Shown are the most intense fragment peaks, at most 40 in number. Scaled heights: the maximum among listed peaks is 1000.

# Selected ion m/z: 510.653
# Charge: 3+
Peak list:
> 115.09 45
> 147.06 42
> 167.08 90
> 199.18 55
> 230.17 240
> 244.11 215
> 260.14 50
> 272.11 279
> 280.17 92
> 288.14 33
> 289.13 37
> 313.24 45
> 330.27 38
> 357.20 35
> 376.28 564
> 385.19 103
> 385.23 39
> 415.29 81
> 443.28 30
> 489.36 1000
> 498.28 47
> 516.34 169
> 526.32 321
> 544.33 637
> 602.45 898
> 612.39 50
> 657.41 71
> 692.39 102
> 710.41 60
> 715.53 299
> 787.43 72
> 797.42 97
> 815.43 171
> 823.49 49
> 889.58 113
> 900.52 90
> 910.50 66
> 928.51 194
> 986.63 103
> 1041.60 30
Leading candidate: EGK(tmt)PC(pam)IIIK(tmt)
Conf.: firm
Theoretical neutral mass: 1528.9417 Da
Share of listed intensity explained: 85%
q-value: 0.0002
Species: Mus musculus
Precursor neutral mass: 1528.937 Da
Order not fixed by the main ion series: E1-K3
Interpreted peaks: [(489.36, "y_2"), (602.45, "y_3"), (544.33, "b_3"), (376.28, "y_1"), (526.32, "b_3-18"), (715.53, "y_4"), (272.11, "int. PC(pam)"), (230.17, "cleaved tag"), (244.11, "int. PC(pam)-28"), (928.51, "b_6"), (815.43, "b_5"), (516.34, "a_3"), (889.58, "y_5"), (986.63, "y_6"), (797.42, "b_5-18"), (900.52, "a_6"), (415.29, "int. GK(tmt)"), (787.43, "a_5"), (910.50, "b_6-18"), (260.14, "int. C(pam)I-28"), (288.14, "int. C(pam)I"), (1041.60, "b_7")]

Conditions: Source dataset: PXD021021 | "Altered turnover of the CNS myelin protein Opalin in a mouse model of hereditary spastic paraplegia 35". Origin (species): Mus musculus. Myelin purified from brain by sucrose gradient; acetone precipitation, DTT reduction, acrylamide alkylation, trypsin digestion, TMTsixplex labelling, OFFGEL fractionation (12 fractions), StageTip desalting; Easy-nLC C18 60 min gradient, Orbitrap Velos HCD top10. Proteins were proteolysed with trypsin. The instrument was LTQ Orbitrap Velos. Fragments with a clear isotope pattern were recalculated as singly charged ions.